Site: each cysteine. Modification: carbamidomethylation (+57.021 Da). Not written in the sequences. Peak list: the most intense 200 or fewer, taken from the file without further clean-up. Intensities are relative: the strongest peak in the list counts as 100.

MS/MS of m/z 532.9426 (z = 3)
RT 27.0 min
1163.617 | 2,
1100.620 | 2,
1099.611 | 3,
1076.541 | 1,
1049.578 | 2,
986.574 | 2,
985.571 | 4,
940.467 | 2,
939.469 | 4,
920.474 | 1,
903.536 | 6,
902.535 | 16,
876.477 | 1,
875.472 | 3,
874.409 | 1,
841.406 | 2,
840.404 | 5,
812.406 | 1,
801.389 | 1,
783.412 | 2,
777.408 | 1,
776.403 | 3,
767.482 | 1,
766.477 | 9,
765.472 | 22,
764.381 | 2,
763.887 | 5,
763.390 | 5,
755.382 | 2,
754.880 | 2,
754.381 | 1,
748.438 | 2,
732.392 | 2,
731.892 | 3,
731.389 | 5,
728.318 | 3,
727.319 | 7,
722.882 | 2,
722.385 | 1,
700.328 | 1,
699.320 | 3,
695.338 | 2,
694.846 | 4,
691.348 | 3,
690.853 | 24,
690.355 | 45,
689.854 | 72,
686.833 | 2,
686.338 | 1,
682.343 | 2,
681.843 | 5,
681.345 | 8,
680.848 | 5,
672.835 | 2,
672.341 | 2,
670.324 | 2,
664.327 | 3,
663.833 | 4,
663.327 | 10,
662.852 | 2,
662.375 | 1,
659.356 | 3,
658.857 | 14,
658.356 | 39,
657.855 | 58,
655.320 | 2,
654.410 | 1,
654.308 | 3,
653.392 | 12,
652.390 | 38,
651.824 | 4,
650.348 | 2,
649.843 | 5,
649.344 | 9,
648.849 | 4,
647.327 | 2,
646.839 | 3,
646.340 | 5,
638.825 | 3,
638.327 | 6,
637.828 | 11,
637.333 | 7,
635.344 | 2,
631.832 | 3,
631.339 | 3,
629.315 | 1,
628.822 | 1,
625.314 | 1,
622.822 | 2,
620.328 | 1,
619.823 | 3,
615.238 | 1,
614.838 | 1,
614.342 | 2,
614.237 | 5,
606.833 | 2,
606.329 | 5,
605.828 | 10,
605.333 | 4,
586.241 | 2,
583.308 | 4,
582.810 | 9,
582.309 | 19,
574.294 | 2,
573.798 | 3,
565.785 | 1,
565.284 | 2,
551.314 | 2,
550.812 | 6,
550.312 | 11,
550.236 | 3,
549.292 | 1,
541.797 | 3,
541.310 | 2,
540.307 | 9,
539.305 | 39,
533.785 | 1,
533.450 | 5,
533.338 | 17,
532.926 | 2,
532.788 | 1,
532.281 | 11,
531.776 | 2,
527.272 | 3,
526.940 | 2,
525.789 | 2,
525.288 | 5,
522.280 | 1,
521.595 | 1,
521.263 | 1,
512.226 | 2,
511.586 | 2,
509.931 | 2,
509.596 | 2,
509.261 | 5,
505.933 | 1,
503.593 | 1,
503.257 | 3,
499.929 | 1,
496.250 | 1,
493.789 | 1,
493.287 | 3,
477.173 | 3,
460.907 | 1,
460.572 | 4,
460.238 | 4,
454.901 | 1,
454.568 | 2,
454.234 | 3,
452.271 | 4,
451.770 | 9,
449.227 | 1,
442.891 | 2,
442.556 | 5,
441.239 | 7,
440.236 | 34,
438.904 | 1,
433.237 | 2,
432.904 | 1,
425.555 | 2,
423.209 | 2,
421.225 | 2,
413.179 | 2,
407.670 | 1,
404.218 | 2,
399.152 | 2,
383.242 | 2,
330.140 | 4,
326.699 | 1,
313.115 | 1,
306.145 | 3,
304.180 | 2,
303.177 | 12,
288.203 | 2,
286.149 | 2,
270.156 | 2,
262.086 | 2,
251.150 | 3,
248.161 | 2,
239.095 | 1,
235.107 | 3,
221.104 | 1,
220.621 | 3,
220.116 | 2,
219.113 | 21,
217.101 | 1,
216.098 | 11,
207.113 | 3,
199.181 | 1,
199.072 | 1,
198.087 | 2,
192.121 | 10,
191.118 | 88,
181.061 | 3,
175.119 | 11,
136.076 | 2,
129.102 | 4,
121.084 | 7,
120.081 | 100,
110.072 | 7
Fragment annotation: 110.072 is Imm-H, 120.081 is Imm-F, 121.084 is Imm-F 13C, 175.119 is y1, 191.118 is a2, 192.121 is a2 13C, 198.087 is int SQ-H2O, 207.113 is int FS-CO, 216.098 is int SQ, 217.101 is int SQ 13C, 219.113 is b2, 220.116 is b2 13C, 220.621 is y3++, 235.107 is int FS, 251.150 is int HL, 262.086 is int NM(ox), 270.156 is y4++, 286.149 is y2-NH3, 303.177 is y2, 304.180 is y2 13C, 306.145 is b3, 326.699 is y5++, 330.140 is int SQN, 383.242 is y6++, 407.670 is b7-H2O++, 423.209 is y3-NH3, 440.236 is y3, 441.239 is y3 13C, 451.770 is y7++, 452.271 is y7++ 13C, 460.238 is y11+++, 460.572 is y11+++ 13C, 460.907 is y11+++ 13C2, 477.173 is int SQNM(ox), 493.287 is y8-CH4SO++, 493.789 is y8-CH4SO++ 13C, 509.261 is y12+++, 509.596 is y12+++ 13C, 509.931 is y12+++ 13C2, 512.226 is int NM(ox)HL, 522.280 is y4-NH3, 525.288 is y8++, 525.789 is y8++ 13C, 526.940 is precursor-H2O+++, 527.272 is precursor-H2O+++ 13C, 539.305 is y4, 540.307 is y4 13C, 541.310 is y4 13C2, 550.312 is y9-CH4SO++, 550.812 is y9-CH4SO++ 13C, 551.314 is y9-CH4SO++ 13C2, 573.798 is y9-NH3++, 574.294 is y9-NH3++ 13C, 582.309 is y9++, 582.810 is y9++ 13C, 583.308 is y9++ 13C2, 614.342 is y10-CH4SO++, 614.838 is y10-CH4SO++ 13C, 637.828 is y10-NH3++, 638.327 is y10-NH3++ 13C, 638.825 is y10-NH3++ 13C2, 646.340 is y10++, 646.839 is y10++ 13C, 652.390 is y5, 653.392 is y5 13C, 657.855 is y11-CH4SO++, 658.356 is y11-CH4SO++ 13C, 658.857 is y11-CH4SO++ 13C2, 659.356 is y11-CH4SO++ 13C3, 680.848 is y11-H2O++, 681.345 is y11-NH3++, 681.843 is y11-NH3++ 13C, 682.343 is y11-NH3++ 13C2, 689.854 is y11++, 690.355 is y11++ 13C, 690.853 is y11++ 13C2, 731.389 is y12-CH4SO++, 731.892 is y12-CH4SO++ 13C, 732.392 is y12-CH4SO++ 13C2, 754.381 is y12-H2O++, 754.880 is y12-NH3++, 755.382 is y12-NH3++ 13C, 763.390 is y12++, 763.887 is y12++ 13C, 765.472 is y6, 766.477 is y6 13C, 767.482 is y6 13C2, 902.535 is y7, 903.536 is y7 13C, 985.571 is y8-CH4SO, 986.574 is y8-CH4SO 13C, 1099.611 is y9-CH4SO, 1100.620 is y9-CH4SO 13C, 1163.617 is y9
What it could be:
#1 AFSQNM(ox)HLIVHQR | 99%
Modified residues: oxidation on M6
Formula: C69H109N23O19S
Precursor mass error: +4.3 ppm
Share of listed intensity explained: 77%
Bond coverage: 12 of 12
Protein match: Endothelial zinc finger protein induced by tumor necrosis factor alpha (ZNF71, Q9NQZ8)
Stretches of unproven order: none

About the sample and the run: Source species: Homo sapiens. Protein cleavage by trypsin. Peptides were fragmented with HCD.